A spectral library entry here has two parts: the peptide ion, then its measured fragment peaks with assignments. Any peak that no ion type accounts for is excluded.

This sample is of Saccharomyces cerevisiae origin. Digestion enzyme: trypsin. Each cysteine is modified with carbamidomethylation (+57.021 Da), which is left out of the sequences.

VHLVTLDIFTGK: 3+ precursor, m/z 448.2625
120.081 41 imm(F)
129.102 22 y1-H2O
130.086 11 y1-NH3
147.112 21 y1
173.128 18 internal-VT-CO
186.124 10 y2-H2O
201.123 31 internal-VT
204.134 54 y2
229.119 17 internal-LD
237.134 80 b2
249.123 12 internal-FT
251.151 12 internal-HL
261.160 10 internal-IF
305.182 83 y3
330.164 12 internal-TLD
350.219 100 b3
434.242 22 y4-H2O
452.251 96 y4
532.325 65 b5-H2O
550.335 37 b5
565.335 29 y5
680.363 47 y6
778.445 29 b7
Confidence: 99%

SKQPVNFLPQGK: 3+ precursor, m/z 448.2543
120.080 40 imm(F)
129.102 23 y1-H2O
130.086 5 y1-NH3
147.113 8 y1
198.123 9 b2-H2O
204.133 11 y2
216.134 12 b2
226.118 27 internal-QP
262.120 4 internal-NF
283.139 12 internal-PQG
311.171 5 internal-PVN
314.182 8 y3-H2O
315.166 6 y3-NH3
326.182 5 b3-H2O
332.193 7 y3
344.192 16 b3
411.234 9 y4-H2O
429.245 100 y4
458.239 6 internal-PVNF
542.330 10 y5
637.332 4 b6-NH3
654.357 13 b6
689.403 4 y6
784.395 6 b7-NH3
801.422 11 b7
803.439 10 y7
Confidence: 99%